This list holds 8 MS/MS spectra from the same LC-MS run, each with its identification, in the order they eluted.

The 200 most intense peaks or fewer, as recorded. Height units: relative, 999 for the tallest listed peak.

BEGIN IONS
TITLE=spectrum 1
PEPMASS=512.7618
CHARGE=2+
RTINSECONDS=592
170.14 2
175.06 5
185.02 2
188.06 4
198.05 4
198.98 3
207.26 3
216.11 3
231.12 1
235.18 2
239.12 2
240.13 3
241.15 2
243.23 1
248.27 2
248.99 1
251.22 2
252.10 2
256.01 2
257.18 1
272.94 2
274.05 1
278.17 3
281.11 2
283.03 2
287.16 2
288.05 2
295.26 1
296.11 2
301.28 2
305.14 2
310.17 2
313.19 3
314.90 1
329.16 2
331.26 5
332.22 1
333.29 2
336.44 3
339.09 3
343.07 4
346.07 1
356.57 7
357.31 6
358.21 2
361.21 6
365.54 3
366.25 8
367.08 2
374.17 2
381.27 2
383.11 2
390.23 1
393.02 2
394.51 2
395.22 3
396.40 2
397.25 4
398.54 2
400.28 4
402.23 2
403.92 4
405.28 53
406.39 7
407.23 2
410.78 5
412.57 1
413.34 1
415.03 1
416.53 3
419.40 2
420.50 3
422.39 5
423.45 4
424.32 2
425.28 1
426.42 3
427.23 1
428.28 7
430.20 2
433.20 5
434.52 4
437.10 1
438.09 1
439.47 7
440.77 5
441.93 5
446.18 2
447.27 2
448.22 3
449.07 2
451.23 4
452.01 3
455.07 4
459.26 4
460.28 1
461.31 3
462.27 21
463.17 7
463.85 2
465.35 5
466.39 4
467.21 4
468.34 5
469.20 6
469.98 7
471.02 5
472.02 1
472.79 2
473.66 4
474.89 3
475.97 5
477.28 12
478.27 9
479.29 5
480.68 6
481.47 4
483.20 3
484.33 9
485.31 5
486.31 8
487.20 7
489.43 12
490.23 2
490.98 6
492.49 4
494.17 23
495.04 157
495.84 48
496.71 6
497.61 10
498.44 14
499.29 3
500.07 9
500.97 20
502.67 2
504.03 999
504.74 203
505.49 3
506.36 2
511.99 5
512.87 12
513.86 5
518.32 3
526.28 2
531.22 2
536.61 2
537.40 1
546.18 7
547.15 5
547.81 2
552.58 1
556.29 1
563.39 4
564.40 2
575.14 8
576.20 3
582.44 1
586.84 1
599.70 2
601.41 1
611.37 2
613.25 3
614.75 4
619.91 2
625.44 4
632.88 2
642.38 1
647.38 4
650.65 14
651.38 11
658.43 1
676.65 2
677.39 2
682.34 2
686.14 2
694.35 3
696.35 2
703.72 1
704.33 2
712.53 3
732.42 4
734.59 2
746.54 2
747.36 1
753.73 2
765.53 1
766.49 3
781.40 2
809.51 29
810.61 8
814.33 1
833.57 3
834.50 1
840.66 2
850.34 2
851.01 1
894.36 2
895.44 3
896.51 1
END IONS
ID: QSPHITGER
Estimated probability: 90%
Competing matches: nothing close
Monoisotopic mass: 1023.5098 Da
Precursor neutral mass: 1023.509 Da
Fragment annotation: 504.03 prec-H2O 2+, 504.74 prec-NH3 2+, 405.28 y7 2+, 809.51 y7, 462.27 y4, 810.61 y7 iso1, 463.17 y4 iso1

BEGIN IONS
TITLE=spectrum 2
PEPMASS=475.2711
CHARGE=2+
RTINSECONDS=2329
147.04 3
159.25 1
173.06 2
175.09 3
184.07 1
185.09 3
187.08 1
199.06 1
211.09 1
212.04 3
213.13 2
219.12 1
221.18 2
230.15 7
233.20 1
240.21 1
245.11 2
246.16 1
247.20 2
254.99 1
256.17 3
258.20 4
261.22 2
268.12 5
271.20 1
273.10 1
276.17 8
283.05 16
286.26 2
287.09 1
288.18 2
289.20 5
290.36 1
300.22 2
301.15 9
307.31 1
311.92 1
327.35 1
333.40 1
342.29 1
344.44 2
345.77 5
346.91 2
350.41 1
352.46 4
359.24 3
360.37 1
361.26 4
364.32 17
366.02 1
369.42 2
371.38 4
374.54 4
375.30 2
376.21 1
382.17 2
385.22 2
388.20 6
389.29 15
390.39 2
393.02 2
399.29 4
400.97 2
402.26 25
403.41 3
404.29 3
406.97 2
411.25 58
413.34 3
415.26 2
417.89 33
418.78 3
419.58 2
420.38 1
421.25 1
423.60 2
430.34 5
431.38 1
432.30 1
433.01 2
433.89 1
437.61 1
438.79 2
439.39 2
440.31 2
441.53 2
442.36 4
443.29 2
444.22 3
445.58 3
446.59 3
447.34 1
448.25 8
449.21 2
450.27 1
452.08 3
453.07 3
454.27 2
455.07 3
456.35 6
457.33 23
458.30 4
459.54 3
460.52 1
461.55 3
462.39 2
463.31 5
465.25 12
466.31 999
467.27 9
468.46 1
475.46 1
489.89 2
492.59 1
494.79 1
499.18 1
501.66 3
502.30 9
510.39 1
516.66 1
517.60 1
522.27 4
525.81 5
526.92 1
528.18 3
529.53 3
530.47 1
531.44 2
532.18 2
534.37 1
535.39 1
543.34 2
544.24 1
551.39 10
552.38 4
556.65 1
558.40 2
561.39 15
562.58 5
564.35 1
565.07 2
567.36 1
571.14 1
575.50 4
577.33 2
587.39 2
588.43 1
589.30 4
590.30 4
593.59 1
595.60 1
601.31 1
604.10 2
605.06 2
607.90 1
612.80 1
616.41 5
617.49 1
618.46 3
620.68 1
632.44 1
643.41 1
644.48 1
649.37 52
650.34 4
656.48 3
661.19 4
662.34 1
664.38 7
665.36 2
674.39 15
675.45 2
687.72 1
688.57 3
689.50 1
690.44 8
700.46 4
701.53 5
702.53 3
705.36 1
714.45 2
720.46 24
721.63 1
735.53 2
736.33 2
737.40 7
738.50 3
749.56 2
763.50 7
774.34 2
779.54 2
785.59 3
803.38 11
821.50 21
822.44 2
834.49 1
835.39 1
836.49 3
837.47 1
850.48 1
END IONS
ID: GATAFILEK
Estimated probability: 99%
Competing matches: nothing close
Monoisotopic mass: 948.5280 Da
Precursor neutral mass: 948.528 Da
Fragment annotation: 466.31 prec-H2O 2+, 411.25 y7 2+, 649.37 y5, 402.26 y7-H2O 2+, 720.46 y6, 821.50 y7, 650.34 y5 iso1, 822.44 y7 iso1, 721.63 y6 iso1

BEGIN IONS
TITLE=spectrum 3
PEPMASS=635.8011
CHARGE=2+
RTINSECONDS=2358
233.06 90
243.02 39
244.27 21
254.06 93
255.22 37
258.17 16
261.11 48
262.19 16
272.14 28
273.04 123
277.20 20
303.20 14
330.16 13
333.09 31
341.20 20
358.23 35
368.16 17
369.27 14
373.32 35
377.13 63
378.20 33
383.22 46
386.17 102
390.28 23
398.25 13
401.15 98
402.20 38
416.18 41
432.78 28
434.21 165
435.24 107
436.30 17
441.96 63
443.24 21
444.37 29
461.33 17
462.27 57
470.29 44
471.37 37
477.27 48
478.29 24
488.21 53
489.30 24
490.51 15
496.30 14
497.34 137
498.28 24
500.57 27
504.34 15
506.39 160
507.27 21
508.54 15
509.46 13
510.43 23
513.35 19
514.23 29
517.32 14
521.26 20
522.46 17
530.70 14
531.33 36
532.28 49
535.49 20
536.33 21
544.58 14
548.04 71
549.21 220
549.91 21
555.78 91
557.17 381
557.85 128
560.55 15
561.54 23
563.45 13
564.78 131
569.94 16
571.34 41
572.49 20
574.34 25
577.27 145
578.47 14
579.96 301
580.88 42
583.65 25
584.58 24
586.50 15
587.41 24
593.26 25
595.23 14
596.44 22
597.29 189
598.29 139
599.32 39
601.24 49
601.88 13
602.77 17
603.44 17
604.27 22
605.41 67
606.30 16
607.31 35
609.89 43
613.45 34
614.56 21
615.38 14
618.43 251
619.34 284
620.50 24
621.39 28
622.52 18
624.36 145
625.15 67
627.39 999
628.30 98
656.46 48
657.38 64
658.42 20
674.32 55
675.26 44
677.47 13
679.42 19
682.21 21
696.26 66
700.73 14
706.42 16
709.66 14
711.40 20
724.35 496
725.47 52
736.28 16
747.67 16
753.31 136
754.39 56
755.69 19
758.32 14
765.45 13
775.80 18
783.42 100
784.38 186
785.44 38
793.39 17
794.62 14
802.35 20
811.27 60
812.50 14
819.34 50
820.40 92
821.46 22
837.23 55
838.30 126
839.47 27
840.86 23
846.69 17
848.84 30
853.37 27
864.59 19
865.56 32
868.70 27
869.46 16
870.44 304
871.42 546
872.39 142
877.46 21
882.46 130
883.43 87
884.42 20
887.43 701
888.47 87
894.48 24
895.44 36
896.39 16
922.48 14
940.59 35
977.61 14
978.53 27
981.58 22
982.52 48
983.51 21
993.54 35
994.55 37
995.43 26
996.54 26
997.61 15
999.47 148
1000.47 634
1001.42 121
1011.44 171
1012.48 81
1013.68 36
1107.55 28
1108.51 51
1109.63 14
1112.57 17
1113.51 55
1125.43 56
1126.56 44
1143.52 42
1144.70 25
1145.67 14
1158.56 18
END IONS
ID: GTIESWYGTEK
Estimated probability: 99%
Competing matches: nothing close
Monoisotopic mass: 1269.5877 Da
Precursor neutral mass: 1269.588 Da
Fragment annotation: 557.17 y9 2+, 870.44 y7, 597.29 y5, 434.21 y4, 999.47 y8, 783.42 y6, 401.15 b4, 254.06 b3-H2O, 377.13 y3, 674.32 b6, 488.21 b5, 819.34 b7-H2O, 470.29 b5-H2O, 272.14 b3, 894.48 b8, 489.30 b5 iso1

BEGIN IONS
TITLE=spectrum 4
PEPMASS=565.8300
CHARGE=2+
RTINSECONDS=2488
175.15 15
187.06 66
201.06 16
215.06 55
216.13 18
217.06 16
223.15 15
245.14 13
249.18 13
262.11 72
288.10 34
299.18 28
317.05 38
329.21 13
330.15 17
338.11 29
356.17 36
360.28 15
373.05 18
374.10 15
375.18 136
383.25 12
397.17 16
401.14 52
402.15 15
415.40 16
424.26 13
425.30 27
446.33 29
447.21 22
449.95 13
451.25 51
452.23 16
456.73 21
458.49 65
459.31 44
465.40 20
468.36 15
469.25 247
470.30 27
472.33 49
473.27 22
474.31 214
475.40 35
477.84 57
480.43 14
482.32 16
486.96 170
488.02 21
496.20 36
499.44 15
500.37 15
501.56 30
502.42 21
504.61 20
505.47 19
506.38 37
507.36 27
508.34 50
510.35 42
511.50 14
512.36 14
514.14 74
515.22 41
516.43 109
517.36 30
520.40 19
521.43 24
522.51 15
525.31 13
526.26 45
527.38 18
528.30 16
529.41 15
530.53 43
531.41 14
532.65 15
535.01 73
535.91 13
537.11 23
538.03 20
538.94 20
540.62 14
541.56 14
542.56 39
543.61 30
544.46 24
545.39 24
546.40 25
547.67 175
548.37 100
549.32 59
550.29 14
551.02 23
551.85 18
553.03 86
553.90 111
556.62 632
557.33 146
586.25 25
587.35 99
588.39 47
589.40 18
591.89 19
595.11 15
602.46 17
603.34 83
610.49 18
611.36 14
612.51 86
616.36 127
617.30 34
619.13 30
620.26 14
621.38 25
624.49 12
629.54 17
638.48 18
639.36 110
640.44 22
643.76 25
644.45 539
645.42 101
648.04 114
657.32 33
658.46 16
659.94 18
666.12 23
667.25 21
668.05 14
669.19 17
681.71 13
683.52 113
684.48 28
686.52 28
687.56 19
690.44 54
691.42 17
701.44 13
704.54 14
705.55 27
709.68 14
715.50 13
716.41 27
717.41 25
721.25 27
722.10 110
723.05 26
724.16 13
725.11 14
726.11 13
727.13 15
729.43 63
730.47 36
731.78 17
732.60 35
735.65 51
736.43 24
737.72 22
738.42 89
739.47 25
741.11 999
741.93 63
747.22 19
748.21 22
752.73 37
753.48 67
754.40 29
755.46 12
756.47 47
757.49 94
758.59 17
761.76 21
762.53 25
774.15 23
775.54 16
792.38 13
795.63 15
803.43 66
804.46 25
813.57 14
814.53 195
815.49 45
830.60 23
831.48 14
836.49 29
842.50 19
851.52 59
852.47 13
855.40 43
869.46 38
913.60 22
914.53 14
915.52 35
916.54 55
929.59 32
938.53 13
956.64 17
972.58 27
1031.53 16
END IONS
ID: TGGTGLGLVISR
Estimated probability: 99%
Competing matches: nothing close
Monoisotopic mass: 1129.6455 Da
Precursor neutral mass: 1129.645 Da
Fragment annotation: 556.62 prec-H2O 2+, 644.45 y6, 469.25 b6-H2O, 474.31 y4, 814.53 y8, 486.96 y10 2+, 375.18 y3, 639.36 b8-H2O, 645.42 y6 iso1, 587.35 y5, 757.49 y7, 738.42 b9-H2O, 262.11 y2, 851.52 b10-H2O, 756.47 b9, 588.39 y5 iso1, 815.49 y8 iso1, 526.26 b7-H2O, 317.05 b4, 869.46 b10, 356.17 b5-H2O, 915.52 y9, 475.40 y4 iso1, 657.32 b8, 299.18 b4-H2O, 972.58 y10, 470.30 b6-H2O iso1, 640.44 b8-H2O iso1, 527.38 b7-H2O iso1, 758.59 y7 iso1, 658.46 b8 iso1, 852.47 b10-H2O iso1

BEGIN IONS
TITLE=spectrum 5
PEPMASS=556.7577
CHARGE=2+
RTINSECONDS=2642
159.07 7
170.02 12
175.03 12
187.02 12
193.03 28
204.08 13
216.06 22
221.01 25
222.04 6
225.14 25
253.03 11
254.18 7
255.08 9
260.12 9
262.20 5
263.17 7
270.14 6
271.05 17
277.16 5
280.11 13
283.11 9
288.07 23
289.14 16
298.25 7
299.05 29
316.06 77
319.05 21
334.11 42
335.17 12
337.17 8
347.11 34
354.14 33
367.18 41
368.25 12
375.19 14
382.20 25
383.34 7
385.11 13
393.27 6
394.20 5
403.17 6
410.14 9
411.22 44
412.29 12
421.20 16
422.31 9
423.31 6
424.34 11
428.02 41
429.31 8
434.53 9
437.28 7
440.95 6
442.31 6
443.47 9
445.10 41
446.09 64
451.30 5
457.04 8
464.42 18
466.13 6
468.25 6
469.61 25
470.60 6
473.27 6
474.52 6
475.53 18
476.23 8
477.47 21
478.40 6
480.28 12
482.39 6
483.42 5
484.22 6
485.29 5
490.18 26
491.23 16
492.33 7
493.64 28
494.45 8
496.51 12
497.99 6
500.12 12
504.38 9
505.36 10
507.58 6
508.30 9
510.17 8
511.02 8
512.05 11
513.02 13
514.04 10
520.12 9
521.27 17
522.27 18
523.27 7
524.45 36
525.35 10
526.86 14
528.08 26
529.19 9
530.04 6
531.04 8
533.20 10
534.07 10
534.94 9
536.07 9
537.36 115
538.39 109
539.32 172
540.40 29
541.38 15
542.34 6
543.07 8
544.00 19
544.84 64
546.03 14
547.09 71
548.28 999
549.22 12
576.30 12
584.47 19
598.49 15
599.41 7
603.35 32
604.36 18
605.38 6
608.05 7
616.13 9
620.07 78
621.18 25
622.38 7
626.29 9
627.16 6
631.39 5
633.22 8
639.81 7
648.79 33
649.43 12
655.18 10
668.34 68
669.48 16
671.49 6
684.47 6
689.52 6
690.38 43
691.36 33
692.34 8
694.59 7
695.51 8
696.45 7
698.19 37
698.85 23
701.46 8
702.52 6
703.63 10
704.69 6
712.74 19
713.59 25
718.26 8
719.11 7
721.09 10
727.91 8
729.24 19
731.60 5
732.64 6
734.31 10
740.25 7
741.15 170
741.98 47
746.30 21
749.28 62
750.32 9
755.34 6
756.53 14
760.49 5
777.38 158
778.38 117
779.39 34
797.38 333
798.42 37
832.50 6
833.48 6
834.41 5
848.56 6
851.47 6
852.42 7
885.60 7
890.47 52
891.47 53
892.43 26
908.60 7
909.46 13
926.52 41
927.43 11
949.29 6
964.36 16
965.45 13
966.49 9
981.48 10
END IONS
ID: WEEMGLYGK
Estimated probability: 99%
Competing matches: nothing close
Monoisotopic mass: 1111.5008 Da
Precursor neutral mass: 1111.501 Da
Fragment annotation: 797.38 y7, 537.36 y5, 316.06 b2, 668.34 y6, 891.47 b7-H2O, 367.18 y3, 445.10 b3, 926.52 y8, 798.42 y7 iso1, 892.43 b7-H2O iso1, 288.07 a2, 746.30 b6, 669.48 y6 iso1, 368.25 y3 iso1, 927.43 y8 iso1

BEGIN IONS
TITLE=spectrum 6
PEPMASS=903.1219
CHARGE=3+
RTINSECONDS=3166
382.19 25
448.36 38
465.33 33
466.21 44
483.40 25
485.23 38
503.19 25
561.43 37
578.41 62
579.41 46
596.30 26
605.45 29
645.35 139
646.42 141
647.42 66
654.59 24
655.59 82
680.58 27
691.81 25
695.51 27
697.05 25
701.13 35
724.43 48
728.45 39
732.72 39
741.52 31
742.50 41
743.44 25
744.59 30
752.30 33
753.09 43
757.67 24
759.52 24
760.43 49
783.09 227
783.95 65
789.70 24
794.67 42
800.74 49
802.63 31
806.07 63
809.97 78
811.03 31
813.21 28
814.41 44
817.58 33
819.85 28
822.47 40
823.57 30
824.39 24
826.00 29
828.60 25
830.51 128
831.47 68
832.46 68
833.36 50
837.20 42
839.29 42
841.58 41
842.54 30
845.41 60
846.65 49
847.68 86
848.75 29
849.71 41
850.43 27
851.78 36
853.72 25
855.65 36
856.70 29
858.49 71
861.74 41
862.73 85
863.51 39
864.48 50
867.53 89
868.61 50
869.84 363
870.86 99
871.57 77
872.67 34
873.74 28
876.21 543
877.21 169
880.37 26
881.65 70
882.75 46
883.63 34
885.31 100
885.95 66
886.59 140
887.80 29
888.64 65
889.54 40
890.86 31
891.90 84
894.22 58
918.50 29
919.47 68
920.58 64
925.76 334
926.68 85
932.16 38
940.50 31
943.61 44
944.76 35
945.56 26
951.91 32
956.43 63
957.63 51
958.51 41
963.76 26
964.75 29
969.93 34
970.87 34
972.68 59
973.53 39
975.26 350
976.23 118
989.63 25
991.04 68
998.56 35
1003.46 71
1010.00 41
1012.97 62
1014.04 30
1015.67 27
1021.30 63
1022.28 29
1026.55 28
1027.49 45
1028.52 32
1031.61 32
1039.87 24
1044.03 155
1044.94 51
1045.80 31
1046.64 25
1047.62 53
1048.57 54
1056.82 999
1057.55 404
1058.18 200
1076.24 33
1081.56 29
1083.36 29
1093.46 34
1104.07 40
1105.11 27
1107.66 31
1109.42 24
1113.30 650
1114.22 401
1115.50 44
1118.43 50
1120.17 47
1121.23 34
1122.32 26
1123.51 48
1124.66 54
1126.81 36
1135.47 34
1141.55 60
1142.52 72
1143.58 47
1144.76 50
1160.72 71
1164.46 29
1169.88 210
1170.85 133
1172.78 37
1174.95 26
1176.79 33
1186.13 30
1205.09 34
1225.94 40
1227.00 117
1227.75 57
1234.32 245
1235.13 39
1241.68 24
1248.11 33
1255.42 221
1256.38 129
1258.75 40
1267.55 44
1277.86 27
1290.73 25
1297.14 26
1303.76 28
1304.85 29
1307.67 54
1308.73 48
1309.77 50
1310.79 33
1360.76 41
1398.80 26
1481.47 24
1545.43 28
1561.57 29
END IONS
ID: TPGNLIYVVGETRPELGGSHYYER
Estimated probability: 99%
Competing matches: nothing close
Monoisotopic mass: 2706.3402 Da
Precursor neutral mass: 2706.344 Da
Fragment annotation: 1056.82 y18 2+, 1113.30 y19 2+, 876.21 y15 2+, 975.26 y17 2+, 925.76 y16 2+, 783.09 y13 2+, 1255.42 y22 2+, 1169.88 y20 2+, 830.51 a8, 1227.00 y21 2+, 847.68 y14 2+, 858.49 b8, 1307.67 y11, 1308.73 y11 iso1, 1081.56 y9, 596.30 b6

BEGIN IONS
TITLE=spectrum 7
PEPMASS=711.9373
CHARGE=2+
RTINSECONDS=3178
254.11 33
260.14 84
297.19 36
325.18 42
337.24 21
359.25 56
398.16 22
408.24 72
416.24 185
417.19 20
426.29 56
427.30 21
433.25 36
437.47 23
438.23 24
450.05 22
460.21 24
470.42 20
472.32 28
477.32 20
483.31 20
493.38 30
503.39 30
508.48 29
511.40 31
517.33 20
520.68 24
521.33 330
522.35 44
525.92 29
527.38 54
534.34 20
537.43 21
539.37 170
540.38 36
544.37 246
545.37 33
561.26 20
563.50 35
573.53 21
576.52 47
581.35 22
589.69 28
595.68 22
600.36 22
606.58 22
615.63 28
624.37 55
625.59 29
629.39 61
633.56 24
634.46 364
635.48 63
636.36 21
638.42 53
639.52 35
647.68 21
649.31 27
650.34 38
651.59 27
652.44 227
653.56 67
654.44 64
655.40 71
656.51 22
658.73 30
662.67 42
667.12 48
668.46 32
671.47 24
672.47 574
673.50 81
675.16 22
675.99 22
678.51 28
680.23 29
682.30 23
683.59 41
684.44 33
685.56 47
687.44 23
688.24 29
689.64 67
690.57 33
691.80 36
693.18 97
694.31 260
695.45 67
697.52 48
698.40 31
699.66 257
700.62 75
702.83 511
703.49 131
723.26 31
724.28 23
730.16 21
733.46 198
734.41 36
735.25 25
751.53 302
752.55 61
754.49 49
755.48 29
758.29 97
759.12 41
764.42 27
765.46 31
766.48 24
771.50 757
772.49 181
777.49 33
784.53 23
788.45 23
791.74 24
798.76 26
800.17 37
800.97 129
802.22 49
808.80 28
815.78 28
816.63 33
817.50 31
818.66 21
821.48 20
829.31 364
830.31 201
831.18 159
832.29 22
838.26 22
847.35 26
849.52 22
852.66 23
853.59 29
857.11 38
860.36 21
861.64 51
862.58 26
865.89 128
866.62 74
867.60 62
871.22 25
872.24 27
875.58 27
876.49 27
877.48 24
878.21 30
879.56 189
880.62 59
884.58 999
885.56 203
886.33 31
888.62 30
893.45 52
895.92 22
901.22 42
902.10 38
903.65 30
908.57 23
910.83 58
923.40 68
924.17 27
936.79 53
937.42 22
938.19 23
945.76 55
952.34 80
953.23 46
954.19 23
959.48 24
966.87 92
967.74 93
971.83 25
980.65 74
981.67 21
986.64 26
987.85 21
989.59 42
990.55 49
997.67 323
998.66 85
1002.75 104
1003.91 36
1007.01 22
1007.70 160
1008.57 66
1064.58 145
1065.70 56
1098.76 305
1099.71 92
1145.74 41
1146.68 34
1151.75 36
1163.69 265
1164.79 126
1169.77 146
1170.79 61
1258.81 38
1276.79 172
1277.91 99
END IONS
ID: GPVATILVQQGVLK
Estimated probability: 99%
Competing matches: nothing close
Monoisotopic mass: 1421.8606 Da
Precursor neutral mass: 1421.860 Da
Fragment annotation: 884.58 y8, 771.50 y7, 672.47 y6, 702.83 prec-H2O 2+, 634.46 b7-H2O, 521.33 b6-H2O, 997.67 y9, 1098.76 y10, 751.53 b8, 1163.69 b12, 544.37 y5, 652.44 b7, 885.56 y8 iso1, 733.46 b8-H2O, 879.56 b9, 416.24 y4, 772.49 y7 iso1, 1276.79 b13, 539.37 b6, 1007.70 b10, 1169.77 y11, 1064.58 b11, 1164.79 b12 iso1, 1277.91 b13 iso1, 1099.71 y10 iso1, 998.66 y9 iso1, 260.14 y2, 673.50 y6 iso1, 408.24 b5-H2O, 653.56 b7 iso1, 1008.57 b10 iso1, 635.48 b7-H2O iso1, 1170.79 y11 iso1, 752.55 b8 iso1, 880.62 b9 iso1, 359.25 y3, 426.29 b5, 1065.70 b11 iso1, 990.55 b10-NH3, 522.35 b6-H2O iso1, 989.59 b10-H2O, 325.18 b4, 1145.74 b12-H2O, 1258.81 b13-H2O, 540.38 b6 iso1, 1151.75 y11-H2O, 734.41 b8-H2O iso1, 297.19 a4, 254.11 b3, 545.37 y5 iso1, 511.40 a6, 427.30 b5 iso1, 417.19 y4 iso1

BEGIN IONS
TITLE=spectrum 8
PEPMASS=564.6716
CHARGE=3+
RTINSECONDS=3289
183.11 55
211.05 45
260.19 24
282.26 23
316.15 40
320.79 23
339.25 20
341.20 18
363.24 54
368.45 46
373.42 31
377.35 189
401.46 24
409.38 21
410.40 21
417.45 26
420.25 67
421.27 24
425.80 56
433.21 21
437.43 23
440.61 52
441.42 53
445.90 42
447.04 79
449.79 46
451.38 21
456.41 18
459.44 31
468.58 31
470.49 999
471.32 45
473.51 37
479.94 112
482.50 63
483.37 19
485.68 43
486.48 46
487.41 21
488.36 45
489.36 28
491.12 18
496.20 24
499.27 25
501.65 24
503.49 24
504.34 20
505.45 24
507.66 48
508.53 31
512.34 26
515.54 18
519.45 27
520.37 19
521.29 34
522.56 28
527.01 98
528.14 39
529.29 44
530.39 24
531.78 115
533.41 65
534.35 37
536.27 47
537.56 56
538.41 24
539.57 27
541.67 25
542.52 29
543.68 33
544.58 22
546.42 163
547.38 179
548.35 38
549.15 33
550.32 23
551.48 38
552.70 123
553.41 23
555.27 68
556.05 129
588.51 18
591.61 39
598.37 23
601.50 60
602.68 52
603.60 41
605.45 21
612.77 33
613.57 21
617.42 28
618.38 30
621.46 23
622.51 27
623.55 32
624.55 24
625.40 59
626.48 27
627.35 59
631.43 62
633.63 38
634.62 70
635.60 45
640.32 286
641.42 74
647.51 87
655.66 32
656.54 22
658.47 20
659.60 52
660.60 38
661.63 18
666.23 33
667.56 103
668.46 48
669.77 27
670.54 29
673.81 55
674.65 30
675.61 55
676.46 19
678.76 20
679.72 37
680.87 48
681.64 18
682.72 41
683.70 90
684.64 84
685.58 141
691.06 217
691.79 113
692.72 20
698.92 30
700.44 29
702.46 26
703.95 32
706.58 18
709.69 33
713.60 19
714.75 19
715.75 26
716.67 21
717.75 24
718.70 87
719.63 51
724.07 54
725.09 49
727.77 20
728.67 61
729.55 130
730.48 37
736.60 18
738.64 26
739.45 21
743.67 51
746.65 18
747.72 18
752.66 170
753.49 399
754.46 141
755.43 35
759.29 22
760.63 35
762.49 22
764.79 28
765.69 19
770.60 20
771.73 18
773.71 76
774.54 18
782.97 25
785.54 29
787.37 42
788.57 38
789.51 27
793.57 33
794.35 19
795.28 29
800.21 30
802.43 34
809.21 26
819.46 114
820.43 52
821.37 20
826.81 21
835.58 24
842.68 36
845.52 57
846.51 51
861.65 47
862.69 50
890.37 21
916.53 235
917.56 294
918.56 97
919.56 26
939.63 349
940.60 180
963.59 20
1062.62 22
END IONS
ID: KQPTGQLPLQIDLLK
Estimated probability: 99%
Competing matches: nothing close
Monoisotopic mass: 1690.9982 Da
Precursor neutral mass: 1690.993 Da
Fragment annotation: 470.49 y8 2+, 753.49 b7, 939.63 y8, 640.32 b6, 377.35 b7 2+, 940.60 y8 iso1, 546.42 b10 2+, 754.46 b7 iso1, 729.55 y6, 527.01 y9 2+, 718.70 y13 2+, 641.42 b6 iso1, 601.50 y5, 488.36 y4, 730.48 y6 iso1, 373.42 y3, 512.34 b5, 260.19 y2

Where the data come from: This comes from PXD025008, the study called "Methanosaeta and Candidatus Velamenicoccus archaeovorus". Metaproteomics of a methanogenic limonene-degrading enrichment culture containing Methanosaeta and the Omnitrophica (OP3) epibiont Candidatus Velamenicoccus archaeovorus, to study its predatory metabolism. Two replicate cultures were split by differential centrifugation into three cell fractions (10kS cells, 100S aggregates, 100S cells), each separated by SDS-PAGE into 10 gel slices. Recorded for this sample: run type: fraction series; organism: Methanosaeta and Candidatus Velamenicoccus archaeovorus (enrichment culture); material: cells; medium: methanogenic medium with limonene as carbon source; extract: 10 000 S pellet (10kS cells); fraction: gel slice 02. Proteins were subjected to digestion with trypsin. Setup: LTQ Orbitrap Velos, CID. Fragment m/z values are accurate only to about 0.5.